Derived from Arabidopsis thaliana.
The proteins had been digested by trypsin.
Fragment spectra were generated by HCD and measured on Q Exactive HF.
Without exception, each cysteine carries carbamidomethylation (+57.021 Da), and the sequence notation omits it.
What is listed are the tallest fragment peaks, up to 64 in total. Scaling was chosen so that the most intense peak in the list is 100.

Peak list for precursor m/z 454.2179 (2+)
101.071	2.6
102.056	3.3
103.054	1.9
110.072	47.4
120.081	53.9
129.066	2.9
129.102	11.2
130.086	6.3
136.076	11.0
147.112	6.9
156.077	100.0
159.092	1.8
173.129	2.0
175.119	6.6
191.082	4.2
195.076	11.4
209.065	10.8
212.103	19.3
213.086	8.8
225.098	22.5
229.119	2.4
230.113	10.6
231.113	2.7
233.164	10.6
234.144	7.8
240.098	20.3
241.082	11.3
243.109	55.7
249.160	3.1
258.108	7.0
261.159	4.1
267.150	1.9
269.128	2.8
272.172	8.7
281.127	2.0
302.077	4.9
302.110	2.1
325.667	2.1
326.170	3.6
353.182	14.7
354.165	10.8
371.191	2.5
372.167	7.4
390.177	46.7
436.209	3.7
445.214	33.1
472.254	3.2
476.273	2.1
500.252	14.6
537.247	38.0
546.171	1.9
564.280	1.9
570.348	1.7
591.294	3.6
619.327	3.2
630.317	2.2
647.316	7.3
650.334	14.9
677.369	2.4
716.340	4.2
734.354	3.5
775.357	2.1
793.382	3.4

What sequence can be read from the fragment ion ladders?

The precursor appears at m/z 454.2179 with charge 2+; its neutral mass is 906.421 Da.

y ladder, read from the C-terminal end, beginning with water plus a proton (19.018):
y1 156.077: +137.059 = H
y2 243.109: +87.032 = S
y3 390.177: +147.068 = F
y4 537.247: +147.070 = F
y5 650.334: +113.087 = L/I
The whole peptide (MH+) lies 257.09 above the last y ion, matching a gap consistent with C(+57.02) + P, or E + Q

In the b series, reading runs from the N-terminus and begins at a proton (1.007):
b2 258.108: +257.101 = a gap consistent with A + W, or C(+57.02) + P, or E + Q
b3 371.191: +113.083 = L/I

Together the steps give <257.101>LFFSH, with each open stretch written as its mass. Any L could be I.

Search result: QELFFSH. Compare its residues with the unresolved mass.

QE accounts for the 257.101 gap (calc. 257.101).
Peptide mass: 906.424 Da (calculated).

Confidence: 0.98
Annotated peaks: a1 (101.071), immonium E (102.056), immonium H (110.072), immonium F (120.081), y1 (156.077), y2-H2O (225.098), a2 (230.113), int(LF-CO) (233.164), b2-H2O (240.098), b2-NH3 (241.082), y2 (243.109), b2 (258.108), int(LF) (261.159), y4++ (269.128), y5++ (325.667), b3-H2O (353.182), b3-NH3 (354.165), b3 (371.191), y3-H2O (372.167), y3 (390.177), precursor-H2O++ (445.214), b4-H2O (500.252), y4 (537.247), b5-H2O (647.316), y5 (650.334), b6-H2O (734.354)